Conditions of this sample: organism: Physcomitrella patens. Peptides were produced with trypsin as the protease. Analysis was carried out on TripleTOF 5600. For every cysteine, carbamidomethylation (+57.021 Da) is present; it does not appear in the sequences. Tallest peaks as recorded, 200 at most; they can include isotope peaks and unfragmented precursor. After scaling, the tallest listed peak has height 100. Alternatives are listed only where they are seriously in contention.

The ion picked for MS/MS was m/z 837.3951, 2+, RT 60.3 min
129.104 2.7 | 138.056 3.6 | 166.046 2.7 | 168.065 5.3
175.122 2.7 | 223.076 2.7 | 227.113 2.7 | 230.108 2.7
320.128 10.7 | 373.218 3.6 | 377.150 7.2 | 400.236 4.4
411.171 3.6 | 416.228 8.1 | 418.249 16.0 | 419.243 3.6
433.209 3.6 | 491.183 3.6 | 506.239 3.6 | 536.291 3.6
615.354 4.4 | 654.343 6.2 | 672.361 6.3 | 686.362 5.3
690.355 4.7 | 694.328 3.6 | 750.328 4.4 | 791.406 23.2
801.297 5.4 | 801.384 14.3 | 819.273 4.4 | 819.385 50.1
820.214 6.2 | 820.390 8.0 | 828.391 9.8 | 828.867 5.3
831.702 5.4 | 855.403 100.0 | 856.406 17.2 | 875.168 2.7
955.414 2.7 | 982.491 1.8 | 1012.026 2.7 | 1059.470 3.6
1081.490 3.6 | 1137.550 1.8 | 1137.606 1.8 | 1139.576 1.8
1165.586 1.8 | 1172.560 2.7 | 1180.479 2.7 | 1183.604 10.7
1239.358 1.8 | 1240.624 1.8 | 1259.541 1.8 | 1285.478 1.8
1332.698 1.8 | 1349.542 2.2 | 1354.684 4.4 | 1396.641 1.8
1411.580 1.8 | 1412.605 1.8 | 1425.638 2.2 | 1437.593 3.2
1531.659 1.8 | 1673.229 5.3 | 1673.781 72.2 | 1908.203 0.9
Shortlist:
* TLAESLGM[+15.9949]PPGLGGGPGM[+15.9949] | 95%
Modifications: oxidation on M8 and oxidation on M18 | Elemental formula: C70H116N18O25S2 | Theoretical neutral mass: 1672.7800 Da | Explained intensity: 68% | Backbone bonds with an ion: 9 of 17 | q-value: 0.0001 | Measured neutral mass: 1672.776 Da
What each peak is: 223.076 y(2), 320.128 y(3), 377.150 y(4), 491.183 y(6), 855.403 y(10), 1059.470 y(12), 1172.560 y(13), 672.361 b(7), 819.385 b(8), 1183.604 b(12), 1240.624 b(13), 1354.684 b(15), 791.406 y(10)-CH4SO, 654.343 b(7)-H2O, 801.384 b(8)-H2O, 1165.586 b(12)-H2O, 828.391 parent-H2O(2+), 1673.781 parent, 820.390 b(8) isotope, 856.406 y(10) isotope